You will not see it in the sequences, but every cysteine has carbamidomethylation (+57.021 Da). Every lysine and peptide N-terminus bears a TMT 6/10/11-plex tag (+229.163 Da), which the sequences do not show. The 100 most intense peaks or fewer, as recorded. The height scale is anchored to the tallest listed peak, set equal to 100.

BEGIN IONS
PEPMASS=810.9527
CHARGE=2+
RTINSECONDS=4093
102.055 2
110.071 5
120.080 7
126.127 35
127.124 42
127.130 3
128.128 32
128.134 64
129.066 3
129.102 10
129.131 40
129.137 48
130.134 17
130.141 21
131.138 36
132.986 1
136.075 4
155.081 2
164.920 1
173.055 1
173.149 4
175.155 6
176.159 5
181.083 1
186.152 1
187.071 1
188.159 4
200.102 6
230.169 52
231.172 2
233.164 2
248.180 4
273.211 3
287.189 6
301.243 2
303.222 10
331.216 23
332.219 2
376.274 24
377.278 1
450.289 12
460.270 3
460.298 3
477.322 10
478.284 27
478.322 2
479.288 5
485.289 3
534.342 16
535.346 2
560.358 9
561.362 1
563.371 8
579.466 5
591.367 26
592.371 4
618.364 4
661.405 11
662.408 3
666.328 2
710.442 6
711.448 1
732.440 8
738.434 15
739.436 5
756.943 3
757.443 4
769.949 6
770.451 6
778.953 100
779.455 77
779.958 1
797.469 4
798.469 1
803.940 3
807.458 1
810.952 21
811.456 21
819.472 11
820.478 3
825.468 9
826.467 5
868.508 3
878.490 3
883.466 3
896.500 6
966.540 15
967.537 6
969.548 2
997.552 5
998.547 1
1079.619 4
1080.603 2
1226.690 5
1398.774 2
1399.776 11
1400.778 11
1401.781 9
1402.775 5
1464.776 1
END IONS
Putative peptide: TFLFSATM[Oxidation]TK
Est. probability: 99%
Molecular formula: C69[13C]8H123N13[15N]2O20S | Monoisotopic mass: 1619.8999 Da | Species: Mus musculus | Measured neutral mass: 1619.891 Da
Peaks accounted for: 778.953 parent-CH4SO 2+ | 779.455 parent-CH4SO 2+ 13C | 128.134 tag reporter | 230.169 whole tag | 129.137 tag reporter | 127.124 tag reporter | 129.131 tag reporter | 131.138 tag reporter | 126.127 tag reporter | 128.128 tag reporter | 478.284 b2 | 591.367 b3 | 376.274 y1 | 331.216 b1 | 130.141 tag reporter | 811.456 parent 2+ 13C | 810.952 parent 2+ | 130.134 tag reporter | 738.434 b4 | 966.540 y7-CH4SO | 450.289 a2 | 819.472 y6-CH4SO | 661.405 y4-CH4SO | 303.222 a1 | 477.322 y2 | 560.358 y3-CH4SO | 825.468 b5 | 563.371 a3 | 732.440 y5-CH4SO | 120.080 imm(F) | 710.442 a4 | 967.537 y7-CH4SO 13C | 896.500 b6 | 997.552 b7 | 1226.690 y9-CH4SO | 739.436 b4 13C | 479.288 b2 13C | 826.467 b5 13C | 592.371 b3 13C | 1079.619 y8-CH4SO | 797.469 a5 | 868.508 a6 | 883.466 y6 | 878.490 b6-H2O | 662.408 y4-CH4SO 13C | 460.298 y2-NH3 | 460.270 b2-H2O | 127.130 tag reporter | 820.478 y6-CH4SO 13C | 231.172 whole tag 13C | 478.322 y2 13C | 332.219 b1 13C | 798.469 a5 13C | 377.278 y1 13C | 998.547 b7 13C | 779.958 parent-CH4SO 2+ 13C2 | 561.362 y3-CH4SO 13C | 807.458 b5-H2O | 711.448 a4 13C

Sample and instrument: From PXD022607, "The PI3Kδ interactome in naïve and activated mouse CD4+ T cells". Species sampled: Mus musculus. The sample: material: CD4+ T cell blasts; extract: streptavidin affinity purification; mixed: p110δ-AviTag vs control pull-down, unstimulated vs TCR-stimulated. Protein cleavage by trypsin. Fragmentation: HCD; instrument: Q Exactive Plus.